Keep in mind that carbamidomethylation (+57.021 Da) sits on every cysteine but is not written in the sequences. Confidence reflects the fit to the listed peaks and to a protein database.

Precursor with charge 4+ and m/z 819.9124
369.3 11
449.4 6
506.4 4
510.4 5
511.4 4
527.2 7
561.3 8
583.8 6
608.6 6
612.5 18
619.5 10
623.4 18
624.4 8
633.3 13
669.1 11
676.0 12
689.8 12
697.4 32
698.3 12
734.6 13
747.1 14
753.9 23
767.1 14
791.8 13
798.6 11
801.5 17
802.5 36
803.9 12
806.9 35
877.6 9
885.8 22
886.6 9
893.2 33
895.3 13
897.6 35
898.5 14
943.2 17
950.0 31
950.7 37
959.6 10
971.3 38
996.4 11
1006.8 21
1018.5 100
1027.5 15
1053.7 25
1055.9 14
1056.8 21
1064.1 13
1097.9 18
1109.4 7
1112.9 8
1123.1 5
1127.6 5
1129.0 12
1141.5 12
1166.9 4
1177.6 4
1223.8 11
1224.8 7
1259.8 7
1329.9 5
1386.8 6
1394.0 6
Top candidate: SHGDLIK(+8)DFEDINYDLGIGLGVYDIHSPR(+10), 99%
Modifications: a heavy SILAC label on K7 and a heavy SILAC label on R29
Chemical formula: C134[13C]12H220N32[15N]6O47
Monoisotopic mass: 3275.6218 Da
Matched intensity: 62%
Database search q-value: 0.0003
From protein: 5-methyltetrahydropteroyltriglutamate--homocysteine methyltransferase (metE, A6QE38)
Taxon: Staphylococcus aureus
Precursor neutral mass: 3275.620 Da
Order not fixed by the main ion series: S1-L5, D8-F9, E10-D11, Y14-D15, S27-R29
Peak labels: 369.3 (y(3)), 449.4 (y(7)++), 506.4 (y(4)), 510.4 (b(5)), 527.2 (y(9)++), 583.8 (y(10)++), 612.5 (y(11)++), 619.5 (y(5)), 623.4 (b(6)), 624.4 (b(6) iso1), 669.1 (y(12)++), 689.8 (b(12)++), 697.4 (y(13)++), 734.6 (y(6)), 753.9 (y(14)++), 885.8 (y(23)+++ or b(15)++), 893.2 (y(16)++), 897.6 (y(7)), 898.5 (y(7) iso1), 950.0 (y(17)++), 971.3 (b(17)++), 996.4 (y(8)), 1006.8 (y(18)++), 1018.5 (y(27)+++ or b(18)-H2O++), 1027.5 (b(18)++), 1053.7 (y(9)), 1064.1 (y(19)++ or y(28)+++), 1112.9 (b(20)++), 1129.0 (y(20)++), 1141.5 (b(21)++), 1166.9 (y(10)), 1223.8 (y(11)), 1224.8 (y(11) iso1), 1259.8 (y(22)++), 1329.9 (b(24)++), 1394.0 (y(13))

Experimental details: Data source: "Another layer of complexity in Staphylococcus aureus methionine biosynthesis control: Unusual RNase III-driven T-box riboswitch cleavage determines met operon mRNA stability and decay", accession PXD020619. organism=Staphylococcus aureus subsp. aureus str. Newman. Sample conditions: strain: Newman; material: cells; medium: chemically defined medium without methionine; treatment: methionine addition after methionine deprivation; dose: 10 mM methionine. The proteins had been digested by trypsin. MS2 resolution: low (0.5 m/z tolerance).